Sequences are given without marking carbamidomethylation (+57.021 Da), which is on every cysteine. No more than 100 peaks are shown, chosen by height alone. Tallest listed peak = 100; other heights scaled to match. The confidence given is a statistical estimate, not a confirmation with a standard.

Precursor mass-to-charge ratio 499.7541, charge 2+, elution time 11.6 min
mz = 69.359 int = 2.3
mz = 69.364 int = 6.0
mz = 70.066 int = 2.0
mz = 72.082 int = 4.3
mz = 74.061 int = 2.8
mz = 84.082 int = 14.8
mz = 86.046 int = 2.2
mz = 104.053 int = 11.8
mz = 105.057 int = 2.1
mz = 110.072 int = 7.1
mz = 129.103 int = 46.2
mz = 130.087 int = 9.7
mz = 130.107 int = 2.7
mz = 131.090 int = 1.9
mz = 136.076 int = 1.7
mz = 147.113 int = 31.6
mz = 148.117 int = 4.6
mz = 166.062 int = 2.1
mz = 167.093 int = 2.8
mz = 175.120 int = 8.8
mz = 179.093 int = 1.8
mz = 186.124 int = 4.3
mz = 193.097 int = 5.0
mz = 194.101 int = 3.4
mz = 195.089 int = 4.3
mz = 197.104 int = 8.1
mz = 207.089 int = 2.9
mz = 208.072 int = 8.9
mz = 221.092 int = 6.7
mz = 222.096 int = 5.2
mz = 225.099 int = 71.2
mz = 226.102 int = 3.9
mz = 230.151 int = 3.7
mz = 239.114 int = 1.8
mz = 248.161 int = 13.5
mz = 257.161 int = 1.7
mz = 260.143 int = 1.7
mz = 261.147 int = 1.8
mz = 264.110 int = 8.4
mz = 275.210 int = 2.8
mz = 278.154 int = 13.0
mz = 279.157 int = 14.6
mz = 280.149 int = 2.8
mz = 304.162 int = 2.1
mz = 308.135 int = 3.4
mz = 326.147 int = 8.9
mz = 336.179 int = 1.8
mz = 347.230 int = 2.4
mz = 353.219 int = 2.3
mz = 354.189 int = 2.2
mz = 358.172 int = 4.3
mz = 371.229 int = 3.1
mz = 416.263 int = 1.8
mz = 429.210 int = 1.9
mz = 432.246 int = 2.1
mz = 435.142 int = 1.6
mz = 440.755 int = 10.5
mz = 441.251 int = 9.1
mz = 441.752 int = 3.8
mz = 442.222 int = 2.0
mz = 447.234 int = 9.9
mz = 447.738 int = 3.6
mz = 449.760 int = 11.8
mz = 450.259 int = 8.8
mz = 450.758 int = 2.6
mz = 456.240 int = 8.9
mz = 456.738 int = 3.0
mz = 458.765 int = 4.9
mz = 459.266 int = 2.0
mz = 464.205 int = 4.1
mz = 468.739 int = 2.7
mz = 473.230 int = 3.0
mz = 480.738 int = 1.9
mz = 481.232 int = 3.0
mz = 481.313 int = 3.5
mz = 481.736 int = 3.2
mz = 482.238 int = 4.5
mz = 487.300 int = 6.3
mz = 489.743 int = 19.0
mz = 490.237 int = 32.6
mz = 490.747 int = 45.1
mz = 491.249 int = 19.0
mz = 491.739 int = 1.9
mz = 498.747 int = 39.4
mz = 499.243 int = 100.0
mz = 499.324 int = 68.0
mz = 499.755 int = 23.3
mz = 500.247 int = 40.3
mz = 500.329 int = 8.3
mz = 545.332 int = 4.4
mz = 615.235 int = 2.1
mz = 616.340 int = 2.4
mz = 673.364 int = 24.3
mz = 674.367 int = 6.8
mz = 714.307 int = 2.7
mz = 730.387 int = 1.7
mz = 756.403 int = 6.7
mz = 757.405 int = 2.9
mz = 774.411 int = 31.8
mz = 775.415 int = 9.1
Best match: SHTGEAAAVR, 99%
Modifications: none | Chemical formula: C40H67N15O15 | Theoretical neutral mass: 997.4941 Da | Error: -0.5 ppm | Matched intensity: 33% | Bonds covered: 7 of 9 | Organism: Mus musculus | Observed mass: 997.494 Da | Residues whose order the peaks leave open: A7-V9
Ions assigned: 72.08 [imm V]; 74.06 [imm T]; 110.07 [imm H]; 175.12 [y1]; 197.10 [a2]; 207.09 [b2-H2O]; 225.10 [b2]; 226.10 [b2 iso1]; 257.16 [y2-NH3]; 308.14 [b3-H2O]; 326.15 [b3]; 416.26 [y4]; 447.23 [y9-H2O++]; 447.74 [y9-H2O++ iso1]; 456.24 [y9++]; 456.74 [y9++ iso1]; 487.30 [y5]; 490.75 [p-H2O++]; 491.25 [p-H2O++ iso1]; 499.76 [p++]; 616.34 [y6]; 673.36 [y7]; 674.37 [y7 iso1]; 756.40 [y8-H2O]; 757.41 [y8-H2O iso1]; 774.41 [y8]; 775.42 [y8 iso1]

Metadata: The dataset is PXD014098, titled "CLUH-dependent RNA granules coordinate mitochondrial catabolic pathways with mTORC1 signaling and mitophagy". Species sampled: Mus musculus. Conditions of this sample: material: primary hepatocytes; genotype: liver-specific Cluh knockout. The proteins were cleaved with trypsin. Instrument used: Q Exactive. Fragmentation used: HCD.